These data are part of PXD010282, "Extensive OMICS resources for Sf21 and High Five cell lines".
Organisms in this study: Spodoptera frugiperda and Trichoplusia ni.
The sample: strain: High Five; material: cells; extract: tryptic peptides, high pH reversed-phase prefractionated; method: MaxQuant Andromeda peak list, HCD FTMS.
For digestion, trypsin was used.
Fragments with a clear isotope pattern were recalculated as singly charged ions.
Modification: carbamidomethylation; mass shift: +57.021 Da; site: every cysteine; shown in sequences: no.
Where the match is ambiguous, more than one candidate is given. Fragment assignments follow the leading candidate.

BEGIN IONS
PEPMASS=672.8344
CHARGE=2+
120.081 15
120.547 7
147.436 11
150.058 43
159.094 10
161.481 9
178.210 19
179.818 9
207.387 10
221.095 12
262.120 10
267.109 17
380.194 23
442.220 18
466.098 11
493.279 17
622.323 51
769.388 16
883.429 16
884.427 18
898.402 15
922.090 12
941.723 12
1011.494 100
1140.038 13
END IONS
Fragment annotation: 120.081 imm F | 150.058 y1 | 221.095 y2 | 262.120 int(FN) | 267.109 b2 | 380.194 b3 | 442.220 b7 2+ | 493.279 b4 | 622.323 b5 | 769.388 b6 | 883.429 b7 | 884.427 b7 M+1 | 1011.494 b8
ID: EHLIEFNQLAM
Certainty: secure, 98%
Mods: none
Mass error: -0.1 ppm
Intensity explained: 72%
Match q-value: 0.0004
Observed mass: 1343.654 Da